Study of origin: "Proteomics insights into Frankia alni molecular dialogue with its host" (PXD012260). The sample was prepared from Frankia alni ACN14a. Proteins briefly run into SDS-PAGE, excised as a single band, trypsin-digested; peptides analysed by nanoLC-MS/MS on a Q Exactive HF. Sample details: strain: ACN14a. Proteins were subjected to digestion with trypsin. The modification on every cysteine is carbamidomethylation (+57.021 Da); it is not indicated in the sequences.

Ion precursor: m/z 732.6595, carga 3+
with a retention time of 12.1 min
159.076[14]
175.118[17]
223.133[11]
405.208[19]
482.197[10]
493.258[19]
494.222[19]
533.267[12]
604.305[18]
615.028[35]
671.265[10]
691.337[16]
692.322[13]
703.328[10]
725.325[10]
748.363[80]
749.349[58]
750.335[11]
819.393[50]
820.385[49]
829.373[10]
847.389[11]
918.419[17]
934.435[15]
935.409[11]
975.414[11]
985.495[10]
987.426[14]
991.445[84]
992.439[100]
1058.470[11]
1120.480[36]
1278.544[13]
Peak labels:
159.076,int. AS
175.118,y(1)
405.208,y(3)
494.222,b(11)-H2O²⁺
533.267,y(4)
604.305,y(5)
691.337,y(6)
703.328,b(7)
748.363,y(7)
819.393,y(8)
829.373,b(9)-H2O
847.389,b(9)
918.419,b(10)
934.435,y(9)
987.426,b(11)-H2O
991.445,y(10)
1058.470,b(12)-H2O
1120.480,y(11)
1278.544,y(13)
Best match: TDKGETASGASAQ(+0.98)GDAGSAQTER
Chance of being right: 0.40
Observed mass: 2194.957 Da